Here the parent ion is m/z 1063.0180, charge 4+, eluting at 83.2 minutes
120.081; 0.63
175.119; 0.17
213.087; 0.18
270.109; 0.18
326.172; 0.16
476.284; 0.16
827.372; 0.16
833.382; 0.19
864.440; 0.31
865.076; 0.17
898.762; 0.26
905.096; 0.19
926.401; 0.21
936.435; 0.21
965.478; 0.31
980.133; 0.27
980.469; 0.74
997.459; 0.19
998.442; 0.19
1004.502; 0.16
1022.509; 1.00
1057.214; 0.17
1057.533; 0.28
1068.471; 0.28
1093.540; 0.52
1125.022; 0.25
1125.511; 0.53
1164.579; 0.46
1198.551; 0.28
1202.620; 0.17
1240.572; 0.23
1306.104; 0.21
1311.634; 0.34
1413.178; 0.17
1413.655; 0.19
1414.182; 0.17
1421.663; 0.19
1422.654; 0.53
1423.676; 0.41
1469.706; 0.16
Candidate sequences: {"[Gln->pyro-Glu]-QKEEDSHVVDTHYNENNLLFTITNLFAAGTDTTASTLR": "90%"}
Elemental formula: C184H282N50O66
Monoisotopic mass: 4248.0247 Da
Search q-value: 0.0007
What each peak is:
120.081; 0.63 = immonium F
175.119; 0.17 = y1
213.087; 0.18 = ?
270.109; 0.18 = ?
326.172; 0.16 = ?
476.284; 0.16 = y4
827.372; 0.16 = ?
833.382; 0.19 = ?
864.440; 0.31 = y8
865.076; 0.17 = ?
898.762; 0.26 = ?
905.096; 0.19 = ?
926.401; 0.21 = ?
936.435; 0.21 = ?
965.478; 0.31 = y9
980.133; 0.27 = b25^3+
980.469; 0.74 = b25^3+ isotope
997.459; 0.19 = ?
998.442; 0.19 = ?
1004.502; 0.16 = y10-H2O
1022.509; 1.00 = y10
1057.214; 0.17 = ?
1057.533; 0.28 = ?
1068.471; 0.28 = b18^2+
1093.540; 0.52 = y11
1125.022; 0.25 = b19^2+
1125.511; 0.53 = ?
1164.579; 0.46 = y12
1198.551; 0.28 = b20^2+
1202.620; 0.17 = ?
1240.572; 0.23 = b21-NH3^2+
1306.104; 0.21 = ?
1311.634; 0.34 = y13
1413.178; 0.17 = b24^2+
1413.655; 0.19 = ?
1414.182; 0.17 = ?
1421.663; 0.19 = ?
1422.654; 0.53 = ?
1423.676; 0.41 = ?
1469.706; 0.16 = b25^2+

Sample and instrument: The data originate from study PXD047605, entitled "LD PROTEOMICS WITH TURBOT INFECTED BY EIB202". Species: Scophthalmus maximus. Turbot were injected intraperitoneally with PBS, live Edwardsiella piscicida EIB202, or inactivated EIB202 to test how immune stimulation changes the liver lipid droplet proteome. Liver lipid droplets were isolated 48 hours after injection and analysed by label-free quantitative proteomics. Recorded for this sample: material: liver lipid droplets; time: 48 hours post-injection; treatment: PBS injection (control). Peptides were produced with trypsin as the protease. MS/MS on Q Exactive HF, fragmentation by HCD.